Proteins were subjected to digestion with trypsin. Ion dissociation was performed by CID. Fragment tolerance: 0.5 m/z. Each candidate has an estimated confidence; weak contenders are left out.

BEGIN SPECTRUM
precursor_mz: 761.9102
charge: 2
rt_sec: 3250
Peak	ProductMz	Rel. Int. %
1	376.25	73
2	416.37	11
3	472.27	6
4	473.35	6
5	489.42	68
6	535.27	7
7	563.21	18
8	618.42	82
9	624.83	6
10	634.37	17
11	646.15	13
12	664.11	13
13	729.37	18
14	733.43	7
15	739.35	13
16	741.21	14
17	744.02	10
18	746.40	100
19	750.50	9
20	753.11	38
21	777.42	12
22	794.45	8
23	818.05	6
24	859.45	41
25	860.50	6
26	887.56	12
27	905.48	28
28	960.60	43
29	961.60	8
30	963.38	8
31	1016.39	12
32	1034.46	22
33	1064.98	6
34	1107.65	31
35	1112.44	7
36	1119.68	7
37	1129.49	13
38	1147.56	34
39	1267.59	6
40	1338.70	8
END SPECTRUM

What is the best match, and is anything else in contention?
SPAC(+57.02)FTLQELK(+229.16)
Match probability: 99%

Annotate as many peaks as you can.
| m/z | ion |
|---|---|
| 746.40 | y4 |
| 618.42 | y3 |
| 376.25 | y1 |
| 489.42 | y2 |
| 960.60 | y6 |
| 859.45 | y5 |
| 753.11 | prec-H2O^2+ |
| 1147.56 | b10 |
| 1107.65 | y7 |
| 905.48 | b8 |
| 1034.46 | b9 |
| 563.21 | b5 |
| 729.37 | y4-NH3 |
| 634.37 | y8^2+ |
| 1129.49 | b10-H2O |
| 777.42 | b7 |
| 1016.39 | b9-H2O |
| 961.60 | y6 M+1 |
| 1338.70 | y9 |
| 535.27 | a5 |
| 1119.68 | a10 |
| 1267.59 | y8 |
| 860.50 | y5 M+1 |

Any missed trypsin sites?
No missed sites.

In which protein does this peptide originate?
Ran GTPase-activating protein 1 (Rangap1, P46061, Mus musculus), residues 138 to 148.

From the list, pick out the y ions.
y1, y2, y3, y4, y5, y6, y7, y8 and y9.

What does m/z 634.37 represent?
Identity of m/z 634.37: y8^2+ - the last 8 residues (CFTLQELK), charge 2+.